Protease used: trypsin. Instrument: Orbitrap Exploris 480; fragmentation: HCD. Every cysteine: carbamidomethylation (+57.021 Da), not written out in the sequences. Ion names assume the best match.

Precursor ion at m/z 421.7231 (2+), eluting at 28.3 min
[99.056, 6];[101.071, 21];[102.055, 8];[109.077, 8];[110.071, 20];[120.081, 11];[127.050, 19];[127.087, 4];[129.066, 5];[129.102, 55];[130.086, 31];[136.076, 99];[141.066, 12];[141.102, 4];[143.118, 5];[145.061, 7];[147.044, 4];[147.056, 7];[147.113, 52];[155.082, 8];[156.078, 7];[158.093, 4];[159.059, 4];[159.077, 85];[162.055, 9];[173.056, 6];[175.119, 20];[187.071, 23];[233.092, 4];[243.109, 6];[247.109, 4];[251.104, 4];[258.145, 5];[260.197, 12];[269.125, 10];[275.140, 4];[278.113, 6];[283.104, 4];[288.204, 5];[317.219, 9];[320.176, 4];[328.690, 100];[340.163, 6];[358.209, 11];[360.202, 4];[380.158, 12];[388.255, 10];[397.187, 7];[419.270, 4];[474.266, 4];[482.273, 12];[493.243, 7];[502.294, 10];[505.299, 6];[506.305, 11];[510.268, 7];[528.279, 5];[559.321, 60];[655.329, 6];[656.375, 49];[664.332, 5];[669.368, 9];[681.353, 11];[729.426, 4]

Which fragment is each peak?
internal AG-CO 101.071 | internal PG-CO 127.087 | internal AG 129.066 | y1-H2O 129.102 | y1-NH3 130.086 | y1 147.113 | internal PG 155.082 | a2 159.077 | b2 187.071 | internal GNA 243.109 | y2 260.197 | internal PGN 269.125 | y3 317.219 | y7-NH3(2+) 320.176 | y7(2+) 328.690 | internal APGN 340.163 | y4 388.255 | y5 502.294 | internal PGNAGL 510.268 | y6 559.321 | y7 656.375

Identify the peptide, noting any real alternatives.
1) DAPGNAGLK, probability 98%

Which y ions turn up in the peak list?
y1, y2, y3, y4, y5, y6 and y7.